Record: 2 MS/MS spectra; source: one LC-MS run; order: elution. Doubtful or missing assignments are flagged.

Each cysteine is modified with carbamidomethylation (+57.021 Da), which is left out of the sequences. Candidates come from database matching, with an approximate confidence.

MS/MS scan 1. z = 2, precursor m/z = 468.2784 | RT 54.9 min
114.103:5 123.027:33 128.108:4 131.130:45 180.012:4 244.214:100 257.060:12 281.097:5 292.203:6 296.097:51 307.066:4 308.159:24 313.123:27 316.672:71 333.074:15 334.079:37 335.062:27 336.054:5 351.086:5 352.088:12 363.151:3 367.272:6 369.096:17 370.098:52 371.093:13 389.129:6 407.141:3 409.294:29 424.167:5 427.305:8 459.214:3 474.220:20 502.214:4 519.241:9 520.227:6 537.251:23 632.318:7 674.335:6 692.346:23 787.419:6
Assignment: none found

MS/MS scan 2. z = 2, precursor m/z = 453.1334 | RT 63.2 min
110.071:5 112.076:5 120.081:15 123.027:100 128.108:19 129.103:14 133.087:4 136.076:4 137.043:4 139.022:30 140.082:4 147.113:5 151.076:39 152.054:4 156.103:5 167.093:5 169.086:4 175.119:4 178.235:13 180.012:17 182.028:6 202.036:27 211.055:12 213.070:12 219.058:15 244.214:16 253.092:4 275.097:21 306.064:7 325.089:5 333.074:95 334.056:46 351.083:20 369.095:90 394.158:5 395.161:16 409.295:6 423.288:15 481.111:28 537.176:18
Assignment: not identified

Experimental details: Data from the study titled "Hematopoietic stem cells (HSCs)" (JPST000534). The sample derives from Mus musculus. The study separates dormant and active mouse hematopoietic stem cells using a G0 marker and examines how basal cytoplasmic calcium regulates dormancy. Proteomic runs of hematopoietic stem cells were acquired. The proteins had been digested by trypsin. The instrument in this experiment was Orbitrap Fusion Lumos.